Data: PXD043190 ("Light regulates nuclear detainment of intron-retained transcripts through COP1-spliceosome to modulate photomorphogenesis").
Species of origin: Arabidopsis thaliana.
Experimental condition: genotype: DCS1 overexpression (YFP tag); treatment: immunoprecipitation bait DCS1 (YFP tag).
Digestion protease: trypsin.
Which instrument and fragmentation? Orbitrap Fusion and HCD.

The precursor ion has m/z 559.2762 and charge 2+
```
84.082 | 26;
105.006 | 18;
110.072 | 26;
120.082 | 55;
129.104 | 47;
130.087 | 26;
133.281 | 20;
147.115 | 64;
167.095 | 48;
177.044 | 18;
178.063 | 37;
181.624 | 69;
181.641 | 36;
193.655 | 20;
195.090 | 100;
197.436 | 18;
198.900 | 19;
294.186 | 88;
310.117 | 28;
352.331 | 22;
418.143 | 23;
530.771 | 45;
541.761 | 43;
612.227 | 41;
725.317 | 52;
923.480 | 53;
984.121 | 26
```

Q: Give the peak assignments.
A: 84.082 -> imm(K-17), 110.072 -> imm(H), 120.082 -> imm(F), 129.104 -> y1-18, 130.087 -> y1-17, 147.115 -> y1, 167.095 -> a2, 195.090 -> b2, 294.186 -> y2, 310.117 -> b3, 418.143 -> int. DNGM, 530.771 -> y9^2+, 612.227 -> b6, 725.317 -> b7, 923.480 -> y8

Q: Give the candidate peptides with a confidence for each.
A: GHDNGMIVFK (99%)

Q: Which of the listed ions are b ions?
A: b2, b3, b6 and b7.